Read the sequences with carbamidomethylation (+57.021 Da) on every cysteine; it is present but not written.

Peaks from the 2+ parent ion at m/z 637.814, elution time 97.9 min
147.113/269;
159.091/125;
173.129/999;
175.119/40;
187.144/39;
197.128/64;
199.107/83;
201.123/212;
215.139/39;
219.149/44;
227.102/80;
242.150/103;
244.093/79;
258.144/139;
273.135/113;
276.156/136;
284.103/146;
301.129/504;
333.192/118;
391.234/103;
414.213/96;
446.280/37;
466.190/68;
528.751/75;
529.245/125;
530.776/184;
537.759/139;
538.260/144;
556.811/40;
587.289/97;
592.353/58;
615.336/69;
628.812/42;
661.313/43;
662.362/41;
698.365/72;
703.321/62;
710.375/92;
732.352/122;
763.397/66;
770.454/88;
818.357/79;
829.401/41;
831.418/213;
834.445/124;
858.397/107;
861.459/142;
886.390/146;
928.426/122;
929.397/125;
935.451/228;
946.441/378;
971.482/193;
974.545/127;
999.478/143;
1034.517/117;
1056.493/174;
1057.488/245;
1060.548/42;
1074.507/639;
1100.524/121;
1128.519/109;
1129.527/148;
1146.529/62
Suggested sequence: TVQDVASYLEK + a sodium ion in place of a proton (+21.982 Da) (site open)
Est. probability: 90%
Species: Bdellovibrio bacteriovorus
Neutral mass: 1273.613 Da
Annotated peaks:
ion	m/z
y1	147.113
a2	173.129
b2	201.123
y2-H2O	258.144
y2	276.156
b4	466.190
y9-H2O++	528.751
y9-NH3++	529.245
y9++	537.759
y9++ isotope	538.260
y10++	587.289
parent-H2O++	628.812
y6	710.375
a8	858.397
b8	886.390
y8	946.441
a9	971.482
b9	999.478
y9-H2O	1056.493
y9-NH3	1057.488
y9	1074.507
a10	1100.524
b10	1128.519
b10 isotope	1129.527

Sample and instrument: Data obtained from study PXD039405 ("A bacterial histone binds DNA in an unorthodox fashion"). Digestion enzyme: trypsin. The spectra were recorded with HCD fragmentation.